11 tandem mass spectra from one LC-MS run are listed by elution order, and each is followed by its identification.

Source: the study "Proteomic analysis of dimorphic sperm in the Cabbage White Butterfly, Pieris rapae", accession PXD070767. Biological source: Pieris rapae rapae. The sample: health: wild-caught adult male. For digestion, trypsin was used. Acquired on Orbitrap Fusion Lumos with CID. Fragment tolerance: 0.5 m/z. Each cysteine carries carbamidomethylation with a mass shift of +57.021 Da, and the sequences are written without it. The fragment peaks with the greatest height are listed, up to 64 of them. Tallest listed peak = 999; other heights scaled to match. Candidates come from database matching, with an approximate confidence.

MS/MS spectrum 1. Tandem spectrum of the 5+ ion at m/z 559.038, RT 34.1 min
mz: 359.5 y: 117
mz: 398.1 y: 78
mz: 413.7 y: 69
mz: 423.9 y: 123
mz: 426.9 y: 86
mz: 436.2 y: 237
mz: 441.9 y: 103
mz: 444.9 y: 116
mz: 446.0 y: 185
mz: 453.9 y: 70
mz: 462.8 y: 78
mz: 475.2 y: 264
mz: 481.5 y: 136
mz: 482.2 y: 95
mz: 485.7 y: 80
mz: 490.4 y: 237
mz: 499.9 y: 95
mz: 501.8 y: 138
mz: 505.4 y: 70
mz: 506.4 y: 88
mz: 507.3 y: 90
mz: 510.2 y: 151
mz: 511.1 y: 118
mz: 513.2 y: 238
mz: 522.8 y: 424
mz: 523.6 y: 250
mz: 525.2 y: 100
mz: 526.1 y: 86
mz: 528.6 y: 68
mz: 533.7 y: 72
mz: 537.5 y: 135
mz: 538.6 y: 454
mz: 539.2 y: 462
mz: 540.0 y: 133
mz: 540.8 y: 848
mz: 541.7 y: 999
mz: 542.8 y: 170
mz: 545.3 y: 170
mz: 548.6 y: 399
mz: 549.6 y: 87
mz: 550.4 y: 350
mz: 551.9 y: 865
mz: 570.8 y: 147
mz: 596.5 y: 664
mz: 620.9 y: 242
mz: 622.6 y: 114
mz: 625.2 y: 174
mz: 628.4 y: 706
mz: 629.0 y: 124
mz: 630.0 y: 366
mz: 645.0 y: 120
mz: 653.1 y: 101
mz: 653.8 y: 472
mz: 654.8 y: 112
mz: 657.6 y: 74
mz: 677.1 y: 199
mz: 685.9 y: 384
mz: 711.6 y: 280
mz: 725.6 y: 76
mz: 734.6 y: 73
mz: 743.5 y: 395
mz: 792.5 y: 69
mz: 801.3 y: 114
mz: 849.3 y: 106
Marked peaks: y9^2 at 596.5 | y10^2 +D at 653.8 | y11^2 +D at 711.6 | b9^2 at 570.8 | b11^2 +DD at 685.9 | b12^2 +D at 743.5 | b8^2 or y12^3 at 513.2 | b10^2 or y15^3 at 628.4
Shortlist:
1) FQQQHQIDDDDDDDDDLQHHRR (0.90)
Source protein: Uncharacterized protein (A0A220K8L1); Location: 42-63

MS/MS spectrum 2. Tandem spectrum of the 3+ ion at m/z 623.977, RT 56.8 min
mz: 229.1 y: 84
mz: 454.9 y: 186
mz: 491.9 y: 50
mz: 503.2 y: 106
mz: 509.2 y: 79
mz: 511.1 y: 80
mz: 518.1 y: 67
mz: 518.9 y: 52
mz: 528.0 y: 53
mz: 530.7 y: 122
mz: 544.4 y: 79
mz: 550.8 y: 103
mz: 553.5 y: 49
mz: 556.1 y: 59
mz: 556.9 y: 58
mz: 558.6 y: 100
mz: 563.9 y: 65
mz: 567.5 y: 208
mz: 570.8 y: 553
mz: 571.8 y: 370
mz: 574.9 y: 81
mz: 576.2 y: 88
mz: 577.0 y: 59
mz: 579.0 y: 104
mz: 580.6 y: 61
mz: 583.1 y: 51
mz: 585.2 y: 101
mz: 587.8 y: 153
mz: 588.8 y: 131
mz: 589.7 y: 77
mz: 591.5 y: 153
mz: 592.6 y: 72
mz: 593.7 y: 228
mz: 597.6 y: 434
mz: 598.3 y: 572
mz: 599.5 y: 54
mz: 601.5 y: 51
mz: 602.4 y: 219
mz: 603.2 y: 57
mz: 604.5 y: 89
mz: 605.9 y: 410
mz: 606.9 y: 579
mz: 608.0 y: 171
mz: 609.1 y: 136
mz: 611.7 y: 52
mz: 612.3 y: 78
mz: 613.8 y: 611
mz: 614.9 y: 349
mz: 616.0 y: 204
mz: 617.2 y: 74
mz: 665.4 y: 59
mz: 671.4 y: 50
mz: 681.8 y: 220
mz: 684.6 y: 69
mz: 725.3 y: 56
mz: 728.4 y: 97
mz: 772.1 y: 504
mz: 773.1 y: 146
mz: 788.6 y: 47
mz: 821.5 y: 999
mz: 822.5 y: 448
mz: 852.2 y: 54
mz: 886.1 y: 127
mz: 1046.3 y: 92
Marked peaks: y12^2 at 671.4 | y14^2 +SN at 772.1 | y15^2 +V at 821.5 | y16^2 +E at 886.1 | b2 +VE at 229.1 | b11^2 at 570.8 | y5-17 at 576.2 | b5-18 at 511.1 | b7 or y13^2 at 728.4
Shortlist:
1) VEVSNQAEGILHDTETK (0.90)

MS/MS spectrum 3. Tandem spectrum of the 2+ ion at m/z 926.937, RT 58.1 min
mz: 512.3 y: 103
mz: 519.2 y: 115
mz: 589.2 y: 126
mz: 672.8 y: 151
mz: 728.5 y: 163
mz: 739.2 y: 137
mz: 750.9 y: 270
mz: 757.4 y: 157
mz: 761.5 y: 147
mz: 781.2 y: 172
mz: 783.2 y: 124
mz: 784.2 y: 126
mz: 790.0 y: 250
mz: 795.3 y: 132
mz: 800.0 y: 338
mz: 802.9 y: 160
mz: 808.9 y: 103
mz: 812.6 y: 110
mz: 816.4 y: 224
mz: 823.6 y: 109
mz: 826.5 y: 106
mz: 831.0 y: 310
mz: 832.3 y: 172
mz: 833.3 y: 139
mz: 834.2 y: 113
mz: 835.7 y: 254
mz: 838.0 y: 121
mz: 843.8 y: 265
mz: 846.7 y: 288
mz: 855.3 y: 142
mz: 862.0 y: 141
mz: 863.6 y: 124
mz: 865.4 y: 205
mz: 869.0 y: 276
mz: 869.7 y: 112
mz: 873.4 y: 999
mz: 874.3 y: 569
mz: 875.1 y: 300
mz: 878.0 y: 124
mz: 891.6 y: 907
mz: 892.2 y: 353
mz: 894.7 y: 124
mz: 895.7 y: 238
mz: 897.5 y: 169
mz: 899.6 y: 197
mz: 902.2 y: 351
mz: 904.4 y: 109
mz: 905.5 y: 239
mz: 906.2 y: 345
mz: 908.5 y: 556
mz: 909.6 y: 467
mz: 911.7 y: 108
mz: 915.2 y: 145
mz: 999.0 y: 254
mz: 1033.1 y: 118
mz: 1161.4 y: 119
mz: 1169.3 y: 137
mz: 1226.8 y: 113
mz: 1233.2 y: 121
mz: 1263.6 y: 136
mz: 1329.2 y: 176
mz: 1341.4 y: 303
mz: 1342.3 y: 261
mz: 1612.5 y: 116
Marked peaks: y4 at 519.2 | y6 +YT at 783.2 | y7 +Q at 911.7 | y10 +GNS at 1169.3 | y11 +G at 1226.8 | y12 +D at 1341.4 | b5 at 512.3 | b9 at 855.3 | y12+i at 1342.3
Shortlist:
1) GDIIIDGGNSQYTDTQR (0.90)

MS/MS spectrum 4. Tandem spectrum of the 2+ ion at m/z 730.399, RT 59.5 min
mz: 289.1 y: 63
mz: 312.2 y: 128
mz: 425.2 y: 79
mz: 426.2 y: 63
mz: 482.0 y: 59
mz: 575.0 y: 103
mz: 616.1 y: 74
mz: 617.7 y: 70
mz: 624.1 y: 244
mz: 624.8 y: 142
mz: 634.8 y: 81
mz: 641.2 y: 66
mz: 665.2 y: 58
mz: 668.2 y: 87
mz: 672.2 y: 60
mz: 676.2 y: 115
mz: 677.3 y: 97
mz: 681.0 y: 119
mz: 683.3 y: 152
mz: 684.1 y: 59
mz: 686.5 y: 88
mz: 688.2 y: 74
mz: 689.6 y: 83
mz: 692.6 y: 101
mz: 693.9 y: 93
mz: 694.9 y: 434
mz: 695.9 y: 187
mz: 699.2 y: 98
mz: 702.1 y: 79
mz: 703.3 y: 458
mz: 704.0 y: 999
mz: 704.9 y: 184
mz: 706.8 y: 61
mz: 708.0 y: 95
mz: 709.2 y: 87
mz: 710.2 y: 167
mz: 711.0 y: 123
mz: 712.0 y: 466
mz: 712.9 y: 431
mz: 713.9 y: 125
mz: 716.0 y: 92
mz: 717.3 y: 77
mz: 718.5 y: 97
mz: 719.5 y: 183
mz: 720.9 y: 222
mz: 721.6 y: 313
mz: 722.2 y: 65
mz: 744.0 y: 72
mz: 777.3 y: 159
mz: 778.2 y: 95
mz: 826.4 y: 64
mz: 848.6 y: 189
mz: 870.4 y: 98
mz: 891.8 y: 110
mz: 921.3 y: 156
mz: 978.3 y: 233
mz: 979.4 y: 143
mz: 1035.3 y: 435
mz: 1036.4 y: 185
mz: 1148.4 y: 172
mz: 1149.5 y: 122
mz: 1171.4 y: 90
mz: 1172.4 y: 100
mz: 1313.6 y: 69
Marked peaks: y3 +AAK at 289.1 | y8 at 777.3 | y10 +GS at 921.3 | y11 +G at 978.3 | y12 +G at 1035.3 | y13 +I at 1148.4 | y13^2 at 575.0 | y14^2 +V at 624.1 | y15^2 +L at 681.0 | b3 +VLV at 312.2 | b4 +I at 425.2 | b8 at 683.3 | b13 at 1171.4 | b15 +AA at 1313.6 | y7-18 at 702.1 | y7-17 at 703.3 | b8-18 at 665.2 | b9-18 at 722.2 | p-18^2 at 721.6 | y8+i at 778.2 | y11+i at 979.4 | y12+i at 1036.4 | y13+i at 1149.5
Shortlist:
1) VLVIGGGSGGCTIAAK (0.99)

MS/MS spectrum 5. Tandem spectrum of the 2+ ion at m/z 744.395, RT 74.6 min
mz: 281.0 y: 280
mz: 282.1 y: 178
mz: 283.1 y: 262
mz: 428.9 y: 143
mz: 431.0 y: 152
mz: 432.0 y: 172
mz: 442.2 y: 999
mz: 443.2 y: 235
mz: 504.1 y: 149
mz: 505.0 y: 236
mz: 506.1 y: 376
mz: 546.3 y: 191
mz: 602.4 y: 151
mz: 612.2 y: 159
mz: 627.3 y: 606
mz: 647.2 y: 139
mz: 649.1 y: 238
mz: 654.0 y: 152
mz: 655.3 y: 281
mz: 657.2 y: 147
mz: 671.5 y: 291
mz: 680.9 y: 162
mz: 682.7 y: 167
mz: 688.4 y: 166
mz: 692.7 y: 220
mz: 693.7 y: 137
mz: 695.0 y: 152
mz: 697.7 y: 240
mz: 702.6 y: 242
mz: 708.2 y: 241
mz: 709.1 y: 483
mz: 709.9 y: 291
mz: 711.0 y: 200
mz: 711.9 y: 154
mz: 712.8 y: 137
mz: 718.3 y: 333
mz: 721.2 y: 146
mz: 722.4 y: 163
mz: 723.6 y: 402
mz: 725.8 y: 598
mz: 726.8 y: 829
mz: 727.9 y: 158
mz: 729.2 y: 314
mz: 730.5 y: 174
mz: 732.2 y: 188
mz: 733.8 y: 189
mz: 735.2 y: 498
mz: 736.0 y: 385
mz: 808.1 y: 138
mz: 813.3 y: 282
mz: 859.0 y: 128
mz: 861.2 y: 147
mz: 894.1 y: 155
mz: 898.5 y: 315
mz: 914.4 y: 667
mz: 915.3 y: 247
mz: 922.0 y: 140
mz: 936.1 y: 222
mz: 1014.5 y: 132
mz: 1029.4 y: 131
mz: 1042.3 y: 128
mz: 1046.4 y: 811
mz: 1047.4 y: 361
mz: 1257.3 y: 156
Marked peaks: y4 at 442.2 | y6 +GQ at 627.3 | y8 +AD at 813.3 | y9 +T at 914.4 | y13^2 at 695.0 | b8 at 861.2 | b10 +GQ at 1046.4 | b10-17 at 1029.4 | a5 at 546.3 | a6 at 647.2 | p-18^2 at 735.2 | y4+i at 443.2 | y9+i at 915.3 | b10+i at 1047.4
Shortlist:
1) VFLDVTADGQPLGR (0.90)
Source protein: Peptidyl-prolyl cis-trans isomerase (PIBRA_LOCUS11791, A0A9P0TTI8); Location: 6-19

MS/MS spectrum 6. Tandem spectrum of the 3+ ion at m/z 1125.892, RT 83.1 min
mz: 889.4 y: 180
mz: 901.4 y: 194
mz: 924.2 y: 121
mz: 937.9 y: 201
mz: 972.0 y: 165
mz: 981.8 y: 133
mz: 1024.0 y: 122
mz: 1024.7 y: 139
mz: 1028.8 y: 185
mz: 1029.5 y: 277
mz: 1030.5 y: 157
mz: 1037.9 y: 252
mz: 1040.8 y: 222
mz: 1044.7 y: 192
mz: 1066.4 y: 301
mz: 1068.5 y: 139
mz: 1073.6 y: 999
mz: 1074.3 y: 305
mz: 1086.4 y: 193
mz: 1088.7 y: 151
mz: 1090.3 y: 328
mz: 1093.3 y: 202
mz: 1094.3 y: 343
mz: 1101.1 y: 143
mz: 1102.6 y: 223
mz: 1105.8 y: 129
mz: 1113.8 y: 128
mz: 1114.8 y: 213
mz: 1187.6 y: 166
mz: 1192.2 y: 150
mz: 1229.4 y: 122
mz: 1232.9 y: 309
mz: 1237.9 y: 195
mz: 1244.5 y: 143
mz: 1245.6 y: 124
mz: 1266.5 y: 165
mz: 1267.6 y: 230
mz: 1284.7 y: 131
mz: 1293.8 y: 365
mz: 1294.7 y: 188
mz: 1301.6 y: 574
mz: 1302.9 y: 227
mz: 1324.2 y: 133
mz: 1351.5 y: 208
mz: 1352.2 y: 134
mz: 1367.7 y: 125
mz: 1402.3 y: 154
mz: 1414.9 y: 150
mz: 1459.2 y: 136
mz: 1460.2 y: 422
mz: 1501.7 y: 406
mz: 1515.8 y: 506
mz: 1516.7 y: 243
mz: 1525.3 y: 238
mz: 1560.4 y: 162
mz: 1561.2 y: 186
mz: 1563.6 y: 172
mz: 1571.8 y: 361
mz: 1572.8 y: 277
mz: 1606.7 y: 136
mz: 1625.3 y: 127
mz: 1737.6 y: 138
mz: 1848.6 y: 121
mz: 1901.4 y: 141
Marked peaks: y9 at 901.4 | y11 +GA at 1029.5 | y13 +GT at 1187.6 | y14 +G at 1244.5 | y15 +G at 1301.6 | y16 +L at 1414.9 | y17 +S at 1501.7 | y23^2 at 1093.3 | y26^2 +CLQ at 1293.8 | y29^2 +GCD at 1460.2 | b15 at 1737.6 | b16^2 +H at 937.9 | b18^2 +SL at 1037.9 | b19^2 +G at 1066.4 | b24^2 at 1237.9 | b25^2 +G at 1266.5 | b28^2 +LGT at 1402.3 | b31^2 +LLI at 1571.8 | b17^2 or y21-18^2 at 981.8 | y15-17 or y26-18^2 at 1284.7 | b27^2 or y27^2 at 1351.5 | y11+i at 1030.5 | y14+i at 1245.6
Shortlist:
1) KEAEGCDCLQGFQLTHSLGGGTGAGLGTLLISK (0.90)
Source protein: Tubulin beta chain (PIBRA_LOCUS9091, A0A9P0TPY5); Location: 122-154

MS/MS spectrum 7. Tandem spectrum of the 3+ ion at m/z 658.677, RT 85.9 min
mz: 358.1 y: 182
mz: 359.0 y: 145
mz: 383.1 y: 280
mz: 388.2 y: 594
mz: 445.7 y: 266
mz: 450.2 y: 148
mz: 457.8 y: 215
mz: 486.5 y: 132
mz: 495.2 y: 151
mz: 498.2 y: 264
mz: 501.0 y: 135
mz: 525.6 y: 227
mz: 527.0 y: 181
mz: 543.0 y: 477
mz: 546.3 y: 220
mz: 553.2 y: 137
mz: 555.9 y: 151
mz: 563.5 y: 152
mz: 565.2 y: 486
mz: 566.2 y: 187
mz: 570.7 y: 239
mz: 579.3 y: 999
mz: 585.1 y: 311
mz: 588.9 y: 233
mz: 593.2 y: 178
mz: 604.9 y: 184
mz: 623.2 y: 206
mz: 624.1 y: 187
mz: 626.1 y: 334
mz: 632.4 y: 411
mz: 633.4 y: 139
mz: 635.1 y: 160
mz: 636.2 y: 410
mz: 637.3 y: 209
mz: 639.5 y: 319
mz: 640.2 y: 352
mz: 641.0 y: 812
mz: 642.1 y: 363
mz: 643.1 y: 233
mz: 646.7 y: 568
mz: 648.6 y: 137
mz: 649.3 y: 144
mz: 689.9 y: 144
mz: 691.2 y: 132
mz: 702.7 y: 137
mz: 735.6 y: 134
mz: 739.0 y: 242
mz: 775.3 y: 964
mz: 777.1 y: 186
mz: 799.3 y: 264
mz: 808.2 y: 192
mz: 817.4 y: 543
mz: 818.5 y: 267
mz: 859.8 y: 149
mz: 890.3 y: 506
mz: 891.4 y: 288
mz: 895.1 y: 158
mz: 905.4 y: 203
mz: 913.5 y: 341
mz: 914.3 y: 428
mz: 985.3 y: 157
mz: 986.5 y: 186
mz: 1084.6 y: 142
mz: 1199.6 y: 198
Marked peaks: y4 at 450.2 | y5 +D at 565.2 | y7 +PL at 775.3 | y7^2 at 388.2 | y8 +D at 890.3 | y8^2 at 445.7 | y9^2 +V at 495.2 | y11^2 +PA at 579.3 | y14^2 +GVY at 739.0 | y16^2 +EL at 859.8 | b5 at 498.2 | b8 +GVY at 817.4 | b9 +P at 914.3 | b9^2 at 457.8 | b11 +AV at 1084.6 | b11^2 at 543.0 | b12 +D at 1199.6 | b13^2 +P at 649.3 | b8-18 at 799.3 | y5+i at 566.2 | b8+i at 818.5 | y8+i at 891.4
Shortlist:
1) AIAELGVYPAVDPLDSTSR (0.99)

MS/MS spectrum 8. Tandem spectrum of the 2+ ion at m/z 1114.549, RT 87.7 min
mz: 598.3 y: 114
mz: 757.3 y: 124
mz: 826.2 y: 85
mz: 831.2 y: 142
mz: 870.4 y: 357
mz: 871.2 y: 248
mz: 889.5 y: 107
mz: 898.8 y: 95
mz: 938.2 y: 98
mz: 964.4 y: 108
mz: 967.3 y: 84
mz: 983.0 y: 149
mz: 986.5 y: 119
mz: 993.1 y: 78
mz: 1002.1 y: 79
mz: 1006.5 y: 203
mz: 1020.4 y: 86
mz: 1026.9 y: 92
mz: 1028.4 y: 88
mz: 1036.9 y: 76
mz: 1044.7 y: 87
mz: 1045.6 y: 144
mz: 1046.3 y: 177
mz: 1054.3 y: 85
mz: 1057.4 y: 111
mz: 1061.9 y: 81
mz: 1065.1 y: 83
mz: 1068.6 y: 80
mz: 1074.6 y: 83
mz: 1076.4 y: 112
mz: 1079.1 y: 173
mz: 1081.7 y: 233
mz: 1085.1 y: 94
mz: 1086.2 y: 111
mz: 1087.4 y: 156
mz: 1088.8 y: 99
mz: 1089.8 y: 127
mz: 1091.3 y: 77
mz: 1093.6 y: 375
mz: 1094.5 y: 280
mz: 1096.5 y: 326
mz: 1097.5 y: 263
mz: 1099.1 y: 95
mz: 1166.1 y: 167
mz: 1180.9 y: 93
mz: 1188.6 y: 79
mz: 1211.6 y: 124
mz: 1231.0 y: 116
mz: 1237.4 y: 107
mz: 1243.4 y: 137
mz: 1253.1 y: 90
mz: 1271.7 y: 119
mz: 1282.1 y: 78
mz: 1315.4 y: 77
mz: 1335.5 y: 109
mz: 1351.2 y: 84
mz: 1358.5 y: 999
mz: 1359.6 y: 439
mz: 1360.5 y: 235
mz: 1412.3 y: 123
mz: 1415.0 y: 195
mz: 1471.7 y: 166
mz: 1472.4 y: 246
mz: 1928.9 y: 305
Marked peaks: y9 at 889.5 | y13 at 1358.5 | y14 +L at 1471.7 | b7 at 757.3 | b8 +L at 870.4 | b9 +P at 967.3 | b10 +E at 1096.5 | b8+i at 871.2 | b10+i at 1097.5 | y13+i at 1359.6
Shortlist:
1) CGLAELLLPENEPGSSIM[+15.9949]PGK (0.85)

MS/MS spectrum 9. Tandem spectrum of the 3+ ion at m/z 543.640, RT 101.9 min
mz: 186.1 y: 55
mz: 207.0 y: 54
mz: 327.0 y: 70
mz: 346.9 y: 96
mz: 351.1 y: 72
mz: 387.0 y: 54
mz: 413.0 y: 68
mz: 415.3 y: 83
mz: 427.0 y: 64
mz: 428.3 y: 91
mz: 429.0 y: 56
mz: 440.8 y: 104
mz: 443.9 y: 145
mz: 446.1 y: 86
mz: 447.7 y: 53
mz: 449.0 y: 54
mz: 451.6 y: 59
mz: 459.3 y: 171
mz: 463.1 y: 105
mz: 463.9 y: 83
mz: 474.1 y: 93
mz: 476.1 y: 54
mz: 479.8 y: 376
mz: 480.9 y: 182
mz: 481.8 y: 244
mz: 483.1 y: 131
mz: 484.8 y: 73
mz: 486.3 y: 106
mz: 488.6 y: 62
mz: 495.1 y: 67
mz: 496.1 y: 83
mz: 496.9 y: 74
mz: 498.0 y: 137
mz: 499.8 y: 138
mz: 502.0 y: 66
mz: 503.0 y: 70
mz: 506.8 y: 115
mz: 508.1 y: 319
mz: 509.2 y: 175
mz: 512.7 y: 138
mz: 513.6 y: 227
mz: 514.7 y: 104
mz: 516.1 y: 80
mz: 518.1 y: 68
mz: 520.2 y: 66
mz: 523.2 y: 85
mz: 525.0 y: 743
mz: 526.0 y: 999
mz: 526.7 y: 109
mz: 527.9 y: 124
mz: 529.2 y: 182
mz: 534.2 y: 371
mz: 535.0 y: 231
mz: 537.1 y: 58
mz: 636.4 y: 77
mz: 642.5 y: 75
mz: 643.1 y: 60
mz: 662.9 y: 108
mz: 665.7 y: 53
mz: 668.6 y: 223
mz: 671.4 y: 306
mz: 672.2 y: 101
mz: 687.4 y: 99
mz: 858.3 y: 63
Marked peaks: b2 +NA at 186.1 | b4 +LF at 446.1 | b10^2 at 479.8 | b11^2 +G at 508.1 | y8^2 or b4-18 at 428.3 | y6 or b14^2 at 671.4
Shortlist:
1) NALFDAAAIAGLNVLR (0.98)

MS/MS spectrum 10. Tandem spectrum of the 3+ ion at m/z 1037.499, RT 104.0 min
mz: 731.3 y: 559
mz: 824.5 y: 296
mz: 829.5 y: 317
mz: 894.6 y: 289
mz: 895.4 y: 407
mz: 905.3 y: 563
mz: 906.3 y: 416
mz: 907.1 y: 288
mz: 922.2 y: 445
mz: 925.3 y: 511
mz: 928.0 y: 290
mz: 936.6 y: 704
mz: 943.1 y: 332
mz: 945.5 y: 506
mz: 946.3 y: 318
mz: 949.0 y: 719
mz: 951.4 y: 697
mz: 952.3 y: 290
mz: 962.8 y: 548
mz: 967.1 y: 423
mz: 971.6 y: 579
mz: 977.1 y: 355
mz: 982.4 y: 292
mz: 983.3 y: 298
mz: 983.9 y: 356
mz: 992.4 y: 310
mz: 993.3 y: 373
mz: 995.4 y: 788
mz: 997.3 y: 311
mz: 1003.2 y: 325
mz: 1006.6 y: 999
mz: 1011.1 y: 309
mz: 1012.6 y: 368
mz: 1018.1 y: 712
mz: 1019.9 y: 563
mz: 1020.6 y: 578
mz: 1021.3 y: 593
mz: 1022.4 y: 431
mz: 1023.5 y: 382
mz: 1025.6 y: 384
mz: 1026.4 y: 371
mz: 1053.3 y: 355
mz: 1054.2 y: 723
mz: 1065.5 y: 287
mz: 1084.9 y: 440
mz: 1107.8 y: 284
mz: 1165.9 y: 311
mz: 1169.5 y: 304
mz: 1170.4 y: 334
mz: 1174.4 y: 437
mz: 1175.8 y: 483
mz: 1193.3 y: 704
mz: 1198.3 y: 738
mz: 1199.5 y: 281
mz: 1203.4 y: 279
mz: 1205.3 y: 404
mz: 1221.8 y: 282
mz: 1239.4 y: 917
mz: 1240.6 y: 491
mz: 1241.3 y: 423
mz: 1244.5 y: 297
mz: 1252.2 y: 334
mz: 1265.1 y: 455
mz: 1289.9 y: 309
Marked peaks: y6 at 731.3 | y8 +GY at 951.4 | y10 +FA at 1169.5 | y17^2 at 936.6 | y19^2 +AW at 1065.5 | y22^2 +LSL at 1221.8 | b9 at 982.4 | b10 +A at 1053.3 | b11 +W at 1239.4 | b18^2 at 971.6 | y8+i at 952.3 | b11+i at 1240.6
Shortlist:
1) ADPPQCLSLAWSTDGQTLFAGYTDNIIR (0.90)
Source protein: Small ribosomal subunit protein RACK1 (PIBRA_LOCUS6824, A0A9P0XCW4); Location: 282-309

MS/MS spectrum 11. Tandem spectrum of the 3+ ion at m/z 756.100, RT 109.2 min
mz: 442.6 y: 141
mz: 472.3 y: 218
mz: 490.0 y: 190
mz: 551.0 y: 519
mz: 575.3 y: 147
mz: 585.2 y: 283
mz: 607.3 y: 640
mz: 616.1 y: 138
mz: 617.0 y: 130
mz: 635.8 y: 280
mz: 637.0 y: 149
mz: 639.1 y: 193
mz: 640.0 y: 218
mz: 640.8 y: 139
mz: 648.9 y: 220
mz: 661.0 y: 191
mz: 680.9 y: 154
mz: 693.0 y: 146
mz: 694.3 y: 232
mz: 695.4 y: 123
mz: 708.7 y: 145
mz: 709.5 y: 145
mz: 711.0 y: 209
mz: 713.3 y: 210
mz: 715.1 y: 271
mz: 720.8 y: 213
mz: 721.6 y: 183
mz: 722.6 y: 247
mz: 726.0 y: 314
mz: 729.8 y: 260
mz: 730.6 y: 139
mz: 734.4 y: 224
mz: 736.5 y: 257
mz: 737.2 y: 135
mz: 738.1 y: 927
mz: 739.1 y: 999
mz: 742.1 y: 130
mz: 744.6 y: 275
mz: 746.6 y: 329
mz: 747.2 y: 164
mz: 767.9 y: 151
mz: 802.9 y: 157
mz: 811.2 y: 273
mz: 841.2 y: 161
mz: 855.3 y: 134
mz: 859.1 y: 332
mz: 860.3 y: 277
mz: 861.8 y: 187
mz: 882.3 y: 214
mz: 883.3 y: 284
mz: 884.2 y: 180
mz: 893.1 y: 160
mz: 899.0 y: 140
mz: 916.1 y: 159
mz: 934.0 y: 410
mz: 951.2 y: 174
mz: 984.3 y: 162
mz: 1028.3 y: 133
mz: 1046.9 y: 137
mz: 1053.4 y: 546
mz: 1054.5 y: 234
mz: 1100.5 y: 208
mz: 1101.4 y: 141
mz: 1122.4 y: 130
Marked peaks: y4 at 472.3 | y5 +I at 585.2 | y8 +PAE at 882.3 | y10 +GN at 1053.4 | b6 at 575.3 | b10 at 859.1 | b13 +GAL at 1100.5 | b13^2 at 551.0 | b14^2 +I at 607.3 | b15^2 +G at 635.8 | b16^2 +N at 693.0 | b21^2 at 934.0 | b19^2 or b10-18 at 841.2 | y10+i at 1054.5 | b13+i at 1101.4
Shortlist:
1) IGLGSFAGGVGALIGNPAEIALIR (0.90)
Source protein: Mitochondrial 2-oxoglutarate/malate carrier protein (PMACD_LOCUS9392, A0A821TQG0); Location: 109-132